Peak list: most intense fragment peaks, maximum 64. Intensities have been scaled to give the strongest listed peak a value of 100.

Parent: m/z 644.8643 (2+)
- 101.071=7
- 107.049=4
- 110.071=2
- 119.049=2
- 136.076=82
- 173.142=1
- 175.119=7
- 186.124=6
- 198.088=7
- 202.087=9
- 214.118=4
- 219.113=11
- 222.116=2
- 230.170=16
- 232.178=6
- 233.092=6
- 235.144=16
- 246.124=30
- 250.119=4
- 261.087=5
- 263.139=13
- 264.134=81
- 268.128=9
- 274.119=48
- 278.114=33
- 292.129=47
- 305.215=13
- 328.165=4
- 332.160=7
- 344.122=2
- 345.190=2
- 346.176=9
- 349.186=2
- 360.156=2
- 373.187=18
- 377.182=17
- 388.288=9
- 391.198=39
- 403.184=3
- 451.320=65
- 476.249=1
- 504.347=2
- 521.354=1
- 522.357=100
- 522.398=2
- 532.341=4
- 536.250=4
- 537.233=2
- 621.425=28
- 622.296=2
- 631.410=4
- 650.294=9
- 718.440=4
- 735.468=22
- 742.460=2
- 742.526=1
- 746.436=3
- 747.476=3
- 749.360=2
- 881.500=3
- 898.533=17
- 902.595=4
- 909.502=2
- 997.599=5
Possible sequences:
1) QYVYNVAK(tmtpro) (very high, 99%)
Elemental formula: C54[13C]7H94N12[15N]2O16
Theoretical neutral mass: 1287.7148 Da
Matched intensity: 79%
Cleavages seen: 6 of 7
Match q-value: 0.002
Observed mass: 1287.714 Da
Ions assigned: 101.071 (a1), 136.076 (immonium Y), 186.124 (int(NV-28)), 214.118 (int(NV)), 235.144 (int(YV-28)), 250.119 (int(YN-28)), 263.139 (int(YV)), 264.134 (a2), 274.119 (b2-18), 278.114 (int(YN)), 292.129 (b2), 305.215 (whole tag), 373.187 (b3-18), 377.182 (int(VYN)), 391.198 (b3), 451.320 (y1), 476.249 (int(VYNV)), 504.347 (y2-18), 522.357 (y2), 536.250 (b4-18), 537.233 (b4-17), 621.425 (y3), 650.294 (b5-18), 718.440 (y4-17), 735.468 (y4), 749.360 (b6-18), 881.500 (y5-17), 898.533 (y5), 997.599 (y6)

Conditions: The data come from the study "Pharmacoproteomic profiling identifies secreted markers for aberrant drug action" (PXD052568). The sample analysed here came from Homo sapiens. The study profiled the effects of 46 drugs and 8 tool compounds with different levels of liver-injury concern on the secretome of HepaRG hepatocyte-like cells, using TMT-based proteomics. Intracellular thermal proteome profiling was used to link dysregulated mechanisms to extracellular markers. Experimental condition: strain: HepaRG. enzyme=trypsin.